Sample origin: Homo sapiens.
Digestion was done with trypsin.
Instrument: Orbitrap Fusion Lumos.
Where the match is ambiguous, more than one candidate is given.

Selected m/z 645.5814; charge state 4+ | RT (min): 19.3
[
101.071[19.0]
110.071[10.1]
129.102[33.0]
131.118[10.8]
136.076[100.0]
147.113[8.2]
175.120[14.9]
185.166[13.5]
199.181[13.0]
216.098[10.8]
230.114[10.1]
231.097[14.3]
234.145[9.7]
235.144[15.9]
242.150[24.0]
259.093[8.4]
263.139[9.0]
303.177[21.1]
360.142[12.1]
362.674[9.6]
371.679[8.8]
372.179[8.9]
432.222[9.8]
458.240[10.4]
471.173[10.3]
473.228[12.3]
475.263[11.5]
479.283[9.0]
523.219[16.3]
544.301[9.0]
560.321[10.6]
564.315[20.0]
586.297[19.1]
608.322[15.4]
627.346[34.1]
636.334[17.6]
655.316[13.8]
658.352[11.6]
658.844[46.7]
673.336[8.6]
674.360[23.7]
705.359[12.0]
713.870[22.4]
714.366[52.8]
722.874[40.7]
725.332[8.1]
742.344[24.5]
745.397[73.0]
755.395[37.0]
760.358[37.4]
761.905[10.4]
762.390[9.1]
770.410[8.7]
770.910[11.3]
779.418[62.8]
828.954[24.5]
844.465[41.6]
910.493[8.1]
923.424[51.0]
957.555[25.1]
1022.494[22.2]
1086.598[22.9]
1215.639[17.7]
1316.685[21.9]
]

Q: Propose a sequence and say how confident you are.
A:
1. KQGGSQSSYVLQTEELVANKQ(deam)QR | probable, 90%
2. KQGGSQSSYVLQTEELVANKQQ(deam)R | outside chance, 10%
The peaks do not settle the modification site.

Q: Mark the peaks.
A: 101.071 = imm Q | 136.076 = imm Y | 175.120 = y1 | 216.098 = internal SQ | 230.114 = internal QT | 231.097 = internal TE | 235.144 = internal YV-CO | 242.150 = internal LQ | 259.093 = internal EE | 263.139 = internal YV | 303.177 = y2 | 360.142 = internal TEE | 371.679 = b8-H2O^2+ | 372.179 = internal EEL | 432.222 = y3 | 458.240 = b5 | 473.228 = internal TEEL | 479.283 = y8^2+ | 560.321 = y4 | 586.297 = b6 | 608.322 = y10^2+ | 636.334 = y16^3+ | 655.316 = b7-H2O | 658.844 = y11^2+ | 673.336 = b7 | 674.360 = y5 | 713.870 = y12-H2O^2+ | 714.366 = y12-NH3^2+ | 722.874 = y12^2+ | 742.344 = b8-H2O | 745.397 = y6 | 760.358 = b8 | 770.410 = y13-H2O^2+ | 770.910 = y13-NH3^2+ | 779.418 = y13^2+ | 828.954 = y14^2+ | 844.465 = y7 | 910.493 = y15^2+ | 923.424 = b9 | 957.555 = y8 | 1022.494 = b10 | 1086.598 = y9 | 1215.639 = y10 | 1316.685 = y11

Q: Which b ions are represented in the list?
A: b5, b6, b7, b8, b9 and b10.

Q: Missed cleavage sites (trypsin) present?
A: Missed cleavage count: 2; located after K1 and K20.

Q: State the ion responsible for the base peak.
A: Ion: imm Y. m/z: 136.076. Corresponds to the immonium ion of tyrosine.